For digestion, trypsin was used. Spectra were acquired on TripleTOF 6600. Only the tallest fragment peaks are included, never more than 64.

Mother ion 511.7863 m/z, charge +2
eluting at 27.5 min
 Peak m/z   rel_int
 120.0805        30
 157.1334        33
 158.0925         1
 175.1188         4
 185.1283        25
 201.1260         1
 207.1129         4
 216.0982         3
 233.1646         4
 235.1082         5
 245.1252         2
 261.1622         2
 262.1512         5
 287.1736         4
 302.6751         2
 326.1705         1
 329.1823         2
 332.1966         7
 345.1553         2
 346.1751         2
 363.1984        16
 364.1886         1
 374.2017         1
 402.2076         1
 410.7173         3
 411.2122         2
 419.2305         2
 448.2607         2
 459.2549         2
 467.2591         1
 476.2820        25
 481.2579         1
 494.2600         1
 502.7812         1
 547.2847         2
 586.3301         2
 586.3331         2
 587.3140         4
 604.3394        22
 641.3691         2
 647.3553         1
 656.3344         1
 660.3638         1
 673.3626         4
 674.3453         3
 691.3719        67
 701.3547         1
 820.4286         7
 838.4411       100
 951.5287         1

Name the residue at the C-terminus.
Arginine, R.

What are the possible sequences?
* ALFSQITSR (confidence 99%)

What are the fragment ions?
120.08 (F immonium), 157.13 (a2), 158.09 (y1-NH3), 175.12 (y1), 185.13 (b2), 207.11 (internal FS-CO), 216.10 (internal SQ), 235.11 (internal FS), 245.13 (y2-NH3), 262.15 (y2), 302.68 (y5++), 329.18 (internal SQI), 332.20 (b3), 346.18 (y3-NH3), 363.20 (y3), 410.72 (y7-H2O++), 411.21 (y7-NH3++), 419.23 (b4), 459.25 (y4-NH3), 467.26 (y8-H2O++), 476.28 (y4), 502.78 (parent-H2O++), 547.28 (b5), 586.33 (y5-H2O), 587.31 (y5-NH3), 604.34 (y5), 660.36 (b6), 673.36 (y6-H2O), 674.35 (y6-NH3), 691.37 (y6), 820.43 (y7-H2O), 838.44 (y7), 951.53 (y8)

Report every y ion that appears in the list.
y1, y2, y3, y4, y5, y6, y7 and y8.

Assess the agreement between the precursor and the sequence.
The theoretical value, m/z 511.7851, yields a relative error of +2.3 ppm.

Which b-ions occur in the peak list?
b2, b3, b4, b5 and b6.

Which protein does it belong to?
Uncharacterized protein At2g37660, chloroplastic-like (LOC101512195, A0A1S2Z7M6), residues 247 to 255.